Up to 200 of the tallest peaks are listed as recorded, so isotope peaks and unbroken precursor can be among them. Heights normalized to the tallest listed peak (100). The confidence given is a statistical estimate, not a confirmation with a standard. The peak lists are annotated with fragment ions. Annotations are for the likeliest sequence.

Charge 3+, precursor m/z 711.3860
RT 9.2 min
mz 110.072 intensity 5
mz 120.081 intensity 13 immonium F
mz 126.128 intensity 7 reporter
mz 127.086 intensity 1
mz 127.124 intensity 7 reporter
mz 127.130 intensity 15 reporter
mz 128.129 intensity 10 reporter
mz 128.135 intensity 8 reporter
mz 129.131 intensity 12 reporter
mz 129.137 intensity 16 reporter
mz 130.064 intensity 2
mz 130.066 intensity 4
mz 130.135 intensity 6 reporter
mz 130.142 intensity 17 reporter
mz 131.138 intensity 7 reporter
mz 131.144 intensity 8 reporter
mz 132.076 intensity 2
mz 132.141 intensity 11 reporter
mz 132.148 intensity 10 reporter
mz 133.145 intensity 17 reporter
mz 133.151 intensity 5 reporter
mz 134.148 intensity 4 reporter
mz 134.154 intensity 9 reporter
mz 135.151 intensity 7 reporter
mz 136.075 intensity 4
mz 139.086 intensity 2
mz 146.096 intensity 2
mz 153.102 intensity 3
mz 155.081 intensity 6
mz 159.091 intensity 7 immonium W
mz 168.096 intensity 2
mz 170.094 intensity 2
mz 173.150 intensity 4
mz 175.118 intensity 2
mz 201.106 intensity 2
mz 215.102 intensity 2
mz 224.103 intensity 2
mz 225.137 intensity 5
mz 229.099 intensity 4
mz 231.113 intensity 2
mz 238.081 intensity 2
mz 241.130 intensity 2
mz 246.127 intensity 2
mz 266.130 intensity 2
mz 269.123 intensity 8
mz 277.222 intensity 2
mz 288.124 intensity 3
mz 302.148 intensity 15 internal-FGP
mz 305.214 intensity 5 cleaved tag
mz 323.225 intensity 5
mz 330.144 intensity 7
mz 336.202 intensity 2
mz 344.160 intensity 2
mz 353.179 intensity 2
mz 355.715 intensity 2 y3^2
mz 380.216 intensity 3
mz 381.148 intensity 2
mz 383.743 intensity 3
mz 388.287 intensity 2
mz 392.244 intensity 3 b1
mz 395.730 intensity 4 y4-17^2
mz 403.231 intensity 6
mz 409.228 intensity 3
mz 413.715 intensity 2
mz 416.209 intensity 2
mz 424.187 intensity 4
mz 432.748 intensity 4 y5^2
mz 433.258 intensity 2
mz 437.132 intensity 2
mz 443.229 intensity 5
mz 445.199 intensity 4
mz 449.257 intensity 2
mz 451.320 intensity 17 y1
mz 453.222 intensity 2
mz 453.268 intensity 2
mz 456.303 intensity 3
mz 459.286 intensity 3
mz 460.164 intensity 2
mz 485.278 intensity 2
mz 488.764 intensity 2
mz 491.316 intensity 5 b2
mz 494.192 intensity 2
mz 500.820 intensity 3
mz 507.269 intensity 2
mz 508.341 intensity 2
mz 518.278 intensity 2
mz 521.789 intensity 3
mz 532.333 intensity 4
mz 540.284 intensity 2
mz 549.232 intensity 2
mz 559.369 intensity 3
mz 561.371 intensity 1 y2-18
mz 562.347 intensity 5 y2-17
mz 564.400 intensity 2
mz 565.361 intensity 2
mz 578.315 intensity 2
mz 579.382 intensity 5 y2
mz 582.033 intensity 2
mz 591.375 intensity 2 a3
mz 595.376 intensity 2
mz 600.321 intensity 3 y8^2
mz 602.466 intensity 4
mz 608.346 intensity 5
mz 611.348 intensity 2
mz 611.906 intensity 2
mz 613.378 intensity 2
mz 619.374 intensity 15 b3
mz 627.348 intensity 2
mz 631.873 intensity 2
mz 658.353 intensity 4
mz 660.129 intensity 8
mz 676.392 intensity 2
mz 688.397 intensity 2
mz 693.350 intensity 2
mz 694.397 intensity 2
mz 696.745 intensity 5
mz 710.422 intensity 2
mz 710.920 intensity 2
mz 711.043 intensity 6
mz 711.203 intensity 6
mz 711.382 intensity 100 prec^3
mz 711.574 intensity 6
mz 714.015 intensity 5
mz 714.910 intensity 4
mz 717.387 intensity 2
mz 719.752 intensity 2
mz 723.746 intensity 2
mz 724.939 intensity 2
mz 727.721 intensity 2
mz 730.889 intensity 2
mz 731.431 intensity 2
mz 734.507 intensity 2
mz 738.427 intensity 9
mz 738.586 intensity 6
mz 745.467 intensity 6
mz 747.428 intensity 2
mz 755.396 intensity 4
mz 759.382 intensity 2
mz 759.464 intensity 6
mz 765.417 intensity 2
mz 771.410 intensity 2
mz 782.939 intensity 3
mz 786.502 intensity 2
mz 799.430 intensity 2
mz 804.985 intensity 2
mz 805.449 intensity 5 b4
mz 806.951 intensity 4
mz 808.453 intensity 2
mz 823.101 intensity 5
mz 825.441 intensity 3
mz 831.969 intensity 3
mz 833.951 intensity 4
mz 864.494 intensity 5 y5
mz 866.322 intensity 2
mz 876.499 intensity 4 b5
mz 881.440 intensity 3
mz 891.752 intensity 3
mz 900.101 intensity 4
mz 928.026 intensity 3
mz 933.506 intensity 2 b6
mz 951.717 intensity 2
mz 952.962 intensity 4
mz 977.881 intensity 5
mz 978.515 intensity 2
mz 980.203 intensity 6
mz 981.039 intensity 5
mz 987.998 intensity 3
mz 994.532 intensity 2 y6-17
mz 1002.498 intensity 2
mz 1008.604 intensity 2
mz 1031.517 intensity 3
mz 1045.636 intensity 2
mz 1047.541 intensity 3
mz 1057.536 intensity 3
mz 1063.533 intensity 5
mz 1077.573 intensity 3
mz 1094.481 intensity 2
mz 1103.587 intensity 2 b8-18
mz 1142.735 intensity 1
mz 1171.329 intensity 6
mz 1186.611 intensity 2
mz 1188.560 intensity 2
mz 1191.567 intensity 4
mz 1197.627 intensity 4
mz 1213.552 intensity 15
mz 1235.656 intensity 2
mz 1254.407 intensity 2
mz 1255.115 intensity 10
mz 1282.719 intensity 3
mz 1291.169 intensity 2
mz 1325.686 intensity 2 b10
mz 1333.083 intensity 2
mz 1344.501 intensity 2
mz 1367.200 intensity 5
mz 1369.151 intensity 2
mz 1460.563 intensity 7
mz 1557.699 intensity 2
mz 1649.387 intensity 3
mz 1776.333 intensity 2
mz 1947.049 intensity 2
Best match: (tmtpro)-SVQWAGSTFGPMQK(tmtpro)
ID confidence: 0.99
Modified residues: a TMTpro tag on the N-terminus and a TMTpro tag on K14
Calculated monoisotopic mass: 2131.1381 Da
Error: -0.9 ppm
Intensity explained: 45%
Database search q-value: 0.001
From protein: Beta-adducin (ADD2, P35612)
Location: 344-357
Order not shown by the fragments: S7-F9

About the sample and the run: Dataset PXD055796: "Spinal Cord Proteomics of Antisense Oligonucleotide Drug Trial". The sample is from Homo sapiens. The sample: run type: fraction series; material: spinal cord tissue; extract: high-pH reversed-phase peptide fraction; fraction: 24. Digestion of the proteins employed trypsin. Note that the data were acquired on Orbitrap Astral with HCD fragmentation.